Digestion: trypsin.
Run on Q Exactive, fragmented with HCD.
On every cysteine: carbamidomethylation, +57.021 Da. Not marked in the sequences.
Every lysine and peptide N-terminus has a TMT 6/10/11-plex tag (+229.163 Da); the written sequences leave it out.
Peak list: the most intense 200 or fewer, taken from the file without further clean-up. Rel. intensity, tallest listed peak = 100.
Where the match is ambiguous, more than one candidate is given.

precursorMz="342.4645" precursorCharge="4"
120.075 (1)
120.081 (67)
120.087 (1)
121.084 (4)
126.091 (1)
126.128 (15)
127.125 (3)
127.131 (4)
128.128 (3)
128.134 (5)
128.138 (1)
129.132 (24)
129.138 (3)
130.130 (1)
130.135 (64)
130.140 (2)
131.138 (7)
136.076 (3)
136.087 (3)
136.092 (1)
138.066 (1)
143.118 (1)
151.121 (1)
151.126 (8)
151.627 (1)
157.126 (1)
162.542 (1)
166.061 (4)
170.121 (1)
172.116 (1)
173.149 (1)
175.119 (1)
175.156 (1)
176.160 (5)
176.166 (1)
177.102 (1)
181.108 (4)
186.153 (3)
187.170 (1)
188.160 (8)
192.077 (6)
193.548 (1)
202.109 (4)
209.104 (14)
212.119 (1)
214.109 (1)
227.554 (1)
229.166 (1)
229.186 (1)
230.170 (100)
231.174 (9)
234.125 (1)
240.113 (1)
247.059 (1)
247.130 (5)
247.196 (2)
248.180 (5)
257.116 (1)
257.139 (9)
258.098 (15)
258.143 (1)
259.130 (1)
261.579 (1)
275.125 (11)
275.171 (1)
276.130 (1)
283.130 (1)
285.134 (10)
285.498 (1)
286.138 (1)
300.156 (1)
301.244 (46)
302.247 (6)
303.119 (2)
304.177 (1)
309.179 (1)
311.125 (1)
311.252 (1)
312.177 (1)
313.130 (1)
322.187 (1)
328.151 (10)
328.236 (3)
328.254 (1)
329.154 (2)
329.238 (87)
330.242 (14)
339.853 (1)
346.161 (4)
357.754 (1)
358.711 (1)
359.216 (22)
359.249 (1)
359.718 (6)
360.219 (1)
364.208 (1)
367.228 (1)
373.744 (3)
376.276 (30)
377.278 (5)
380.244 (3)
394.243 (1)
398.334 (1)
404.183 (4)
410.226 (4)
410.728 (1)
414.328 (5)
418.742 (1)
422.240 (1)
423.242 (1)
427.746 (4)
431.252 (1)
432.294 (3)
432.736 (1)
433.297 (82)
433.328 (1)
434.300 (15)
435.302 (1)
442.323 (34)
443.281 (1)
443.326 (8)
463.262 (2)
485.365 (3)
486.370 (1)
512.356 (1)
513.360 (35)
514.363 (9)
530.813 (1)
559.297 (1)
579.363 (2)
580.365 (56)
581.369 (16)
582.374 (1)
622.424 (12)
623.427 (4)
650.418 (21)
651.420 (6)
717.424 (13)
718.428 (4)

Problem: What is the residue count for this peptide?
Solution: Number of residues: 8.

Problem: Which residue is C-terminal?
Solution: Lysine [K].

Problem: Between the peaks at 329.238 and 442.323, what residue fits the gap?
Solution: The distance between the peaks is 113.085, which fits the residue mass of leucine or isoleucine (L/I), 113.084.

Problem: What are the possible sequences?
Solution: VLAHHFGK
Confidence: 0.99

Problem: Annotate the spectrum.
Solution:
230.170 tag ion
329.238 b1
433.297 y2
120.081 Imm-F
130.135 reporter
580.365 y3
301.244 a1
513.360 b3
442.323 b2
376.276 y1
129.132 reporter
359.216 y4(2+)
650.418 b4
581.369 y3 M+1
434.300 y2 M+1
126.128 reporter
209.104 internal-AH
330.242 b1 M+1
717.424 y4
622.424 a4
275.125 internal-HH
285.134 internal-HF
257.139 internal-HF-CO
514.363 b3 M+1
231.174 tag ion M+1
443.326 b2 M+1
131.138 reporter
359.718 y4(2+) M+1
651.420 b4 M+1
302.247 a1 M+1
247.130 internal-HH-CO
414.328 a2
128.134 reporter
377.278 y1 M+1
427.746 y5(2+)
127.131 reporter
346.161 internal-AHH
718.428 y4 M+1
121.084 Imm-F M+1
181.108 internal-AH-CO
623.427 a4 M+1
128.128 reporter
485.365 a3
129.138 reporter
127.125 reporter
130.140 reporter
463.262 y6(2+)
322.187 internal-LAH
394.243 b5(2+)
130.130 reporter
285.498 y5(3+)
359.249 y1-NH3
286.138 internal-HF M+1
486.370 a3 M+1
309.179 y6(3+)
276.130 internal-HH M+1
582.374 y3 M+2
435.302 y2 M+2
258.143 internal-HF-CO M+1
360.219 y4(2+) M+2
128.138 reporter